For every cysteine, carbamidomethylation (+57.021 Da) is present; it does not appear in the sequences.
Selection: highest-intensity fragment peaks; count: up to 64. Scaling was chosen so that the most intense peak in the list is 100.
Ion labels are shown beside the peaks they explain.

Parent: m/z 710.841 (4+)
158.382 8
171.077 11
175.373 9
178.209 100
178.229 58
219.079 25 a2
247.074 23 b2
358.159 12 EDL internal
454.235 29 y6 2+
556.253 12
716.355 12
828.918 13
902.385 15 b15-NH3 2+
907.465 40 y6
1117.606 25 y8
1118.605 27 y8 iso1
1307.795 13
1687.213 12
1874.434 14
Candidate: DMMPTRFEDLMENLPLPEYTK[GG]R
Estimated confidence: about even
Alternatives: nothing close
Neutral mass: 2839.335 Da

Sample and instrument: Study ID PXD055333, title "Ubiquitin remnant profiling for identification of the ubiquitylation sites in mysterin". Source organism: Homo sapiens. Experimental condition: strain: HEK293T; material: cells; extract: K-ε-GG ubiquitin remnant peptide enrichment. Protein digestion was performed with trypsin. Fragmentation was carried out by HCD, with Orbitrap Fusion Lumos as the instrument.